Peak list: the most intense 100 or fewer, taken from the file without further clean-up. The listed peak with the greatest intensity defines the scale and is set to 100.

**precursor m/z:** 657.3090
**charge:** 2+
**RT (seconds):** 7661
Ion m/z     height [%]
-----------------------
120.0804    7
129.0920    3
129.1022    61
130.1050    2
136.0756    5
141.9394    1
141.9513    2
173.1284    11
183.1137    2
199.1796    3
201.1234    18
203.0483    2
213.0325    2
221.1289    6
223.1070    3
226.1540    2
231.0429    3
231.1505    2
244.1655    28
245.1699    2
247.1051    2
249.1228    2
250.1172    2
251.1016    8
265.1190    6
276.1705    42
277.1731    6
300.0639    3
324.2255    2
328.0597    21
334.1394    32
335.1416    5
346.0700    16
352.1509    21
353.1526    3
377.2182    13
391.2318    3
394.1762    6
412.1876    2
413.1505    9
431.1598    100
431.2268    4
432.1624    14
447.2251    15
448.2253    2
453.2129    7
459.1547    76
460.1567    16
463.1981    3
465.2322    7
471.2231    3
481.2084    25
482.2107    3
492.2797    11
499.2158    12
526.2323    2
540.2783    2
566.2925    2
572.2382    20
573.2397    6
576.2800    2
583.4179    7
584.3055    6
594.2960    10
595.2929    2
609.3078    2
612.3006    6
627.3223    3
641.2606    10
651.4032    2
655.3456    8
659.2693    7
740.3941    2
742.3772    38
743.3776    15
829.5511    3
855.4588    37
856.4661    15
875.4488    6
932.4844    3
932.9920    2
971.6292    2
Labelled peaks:
m/z 244.1655: y2
m/z 391.2318: y3
m/z 492.2797: y4
m/z 655.3456: y5
m/z 742.3772: y6
m/z 855.4588: y7
m/z 231.0429: b2
m/z 346.0700: b3
m/z 459.1547: b4
m/z 572.2382: b5
m/z 659.2693: b6
m/z 226.1540: y2-H2O
m/z 213.0325: b2-H2O
m/z 328.0597: b3-H2O
m/z 641.2606: b6-H2O
m/z 203.0483: a2
m/z 431.1598: a4
m/z 334.1394: SYT-H2O internal
m/z 352.1509: SYT internal
m/z 377.2182: TFK internal
m/z 394.1762: YTF-H2O internal
m/z 412.1876: YTF internal
m/z 465.2322: ISYT internal
m/z 499.2158: SYTF internal
m/z 540.2783: YTFK internal
m/z 120.0804: Imm-F
m/z 136.0756: Imm-Y
m/z 245.1699: y2 M+1
m/z 335.1416: SYT-H2O internal M+1
m/z 353.1526: SYT internal M+1
m/z 432.1624: a4 M+1
m/z 460.1567: b4 M+1
m/z 573.2397: b5 M+1
m/z 743.3776: y6 M+1
m/z 856.4661: y7 M+1
Best match: C(+39.99)SDIISYTFKP
Reliability: 75%

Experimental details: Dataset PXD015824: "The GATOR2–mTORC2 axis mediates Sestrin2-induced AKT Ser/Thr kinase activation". The sample analysed here came from Homo sapiens. Experimental condition: strain: HepG2; material: cell lysate; extract: anti-Flag pull-down; time: 24 h after adenovirus. Proteins were proteolysed with trypsin. Peptides were fragmented with HCD and the spectra were recorded on Orbitrap Fusion.